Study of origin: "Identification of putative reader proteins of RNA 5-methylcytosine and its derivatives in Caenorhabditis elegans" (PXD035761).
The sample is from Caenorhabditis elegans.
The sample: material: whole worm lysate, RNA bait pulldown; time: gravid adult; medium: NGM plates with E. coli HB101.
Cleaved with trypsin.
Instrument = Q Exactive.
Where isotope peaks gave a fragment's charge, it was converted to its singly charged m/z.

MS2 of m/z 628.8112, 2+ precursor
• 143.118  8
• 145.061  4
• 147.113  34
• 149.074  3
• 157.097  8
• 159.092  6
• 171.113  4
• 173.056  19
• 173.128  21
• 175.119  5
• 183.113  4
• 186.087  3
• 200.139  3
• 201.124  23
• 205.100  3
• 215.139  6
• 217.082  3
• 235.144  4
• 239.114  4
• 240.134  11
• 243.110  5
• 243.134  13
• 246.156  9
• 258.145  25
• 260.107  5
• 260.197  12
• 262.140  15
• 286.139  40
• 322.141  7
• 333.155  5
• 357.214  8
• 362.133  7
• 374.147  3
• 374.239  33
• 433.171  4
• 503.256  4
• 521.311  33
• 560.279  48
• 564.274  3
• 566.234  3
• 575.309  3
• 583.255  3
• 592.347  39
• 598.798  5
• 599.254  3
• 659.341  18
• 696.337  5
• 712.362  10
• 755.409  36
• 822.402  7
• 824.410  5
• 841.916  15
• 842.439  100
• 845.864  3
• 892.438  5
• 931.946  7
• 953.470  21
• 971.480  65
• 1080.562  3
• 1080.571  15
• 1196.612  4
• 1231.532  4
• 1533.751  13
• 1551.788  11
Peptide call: N(deam)GLESYAFNLK (0.98)
Modifications: deamidation on N1
Molecular formula: C57H85N13O19
Calculated mass: 1255.6085 Da
Explained intensity: 60%
Bonds covered: 9 of 10
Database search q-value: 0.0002
Source protein: Heat shock protein hsp-1 (hsp-1, P09446)
Position in protein: 541-551
Species: Caenorhabditis elegans
Peak identities: 143.118 = internal GL-CO, 145.061 = a2, 147.113 = y1, 171.113 = internal GL, 173.056 = b2, 215.139 = internal LE-CO, 217.082 = internal ES, 243.134 = internal LE, 258.145 = a3, 260.197 = y2, 286.139 = b3, 322.141 = internal SYA, 333.155 = internal AFN, 357.214 = y3-NH3, 374.239 = y3, 521.311 = y4, 592.347 = y5, 755.409 = y6, 842.439 = y7, 953.470 = y8-H2O, 971.480 = y8